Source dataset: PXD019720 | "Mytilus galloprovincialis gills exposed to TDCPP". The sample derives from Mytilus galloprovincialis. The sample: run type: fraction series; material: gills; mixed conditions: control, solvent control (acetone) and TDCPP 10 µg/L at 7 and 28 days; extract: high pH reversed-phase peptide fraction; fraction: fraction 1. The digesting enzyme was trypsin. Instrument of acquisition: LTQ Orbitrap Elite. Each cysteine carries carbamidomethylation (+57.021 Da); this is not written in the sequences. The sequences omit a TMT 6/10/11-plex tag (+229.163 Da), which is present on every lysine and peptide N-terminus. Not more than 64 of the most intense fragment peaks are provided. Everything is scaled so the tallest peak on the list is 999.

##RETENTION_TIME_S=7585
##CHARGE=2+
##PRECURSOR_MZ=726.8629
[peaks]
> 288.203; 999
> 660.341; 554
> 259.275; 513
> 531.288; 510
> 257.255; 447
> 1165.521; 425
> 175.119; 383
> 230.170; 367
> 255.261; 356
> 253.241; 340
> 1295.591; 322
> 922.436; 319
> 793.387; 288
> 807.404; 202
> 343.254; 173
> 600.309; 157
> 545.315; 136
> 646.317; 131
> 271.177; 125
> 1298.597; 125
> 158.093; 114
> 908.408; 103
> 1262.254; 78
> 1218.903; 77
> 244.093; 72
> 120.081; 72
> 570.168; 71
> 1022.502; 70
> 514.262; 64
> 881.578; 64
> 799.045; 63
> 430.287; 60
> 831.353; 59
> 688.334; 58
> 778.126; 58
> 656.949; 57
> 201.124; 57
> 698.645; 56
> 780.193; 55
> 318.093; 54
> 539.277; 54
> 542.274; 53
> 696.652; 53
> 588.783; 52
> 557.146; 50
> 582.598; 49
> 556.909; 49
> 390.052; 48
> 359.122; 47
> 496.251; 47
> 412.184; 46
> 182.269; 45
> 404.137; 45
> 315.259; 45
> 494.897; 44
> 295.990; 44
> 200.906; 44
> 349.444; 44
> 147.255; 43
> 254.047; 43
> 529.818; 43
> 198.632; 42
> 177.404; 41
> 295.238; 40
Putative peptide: LSDDFN[Deamidated]GADLR
How sure: near certain
Bonds covered: 8 of 10
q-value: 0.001
Order taken from the database: G7-D9
Matched peaks: {"120.081": "Imm-F", "158.093": "y1-NH3", "175.119": "y1", "230.170": "intact tag", "244.093": "int N[Deamidated]GA", "271.177": "y2-NH3", "288.203": "y2", "315.259": "a1", "318.093": "int SDD", "343.254": "b1", "359.122": "int N[Deamidated]GAD", "430.287": "b2", "514.262": "y5-NH3", "531.288": "y5", "545.315": "b3", "646.317": "y6", "660.341": "b4", "793.387": "y7", "807.404": "b5", "908.408": "y8", "922.436": "b6", "1165.521": "b9"}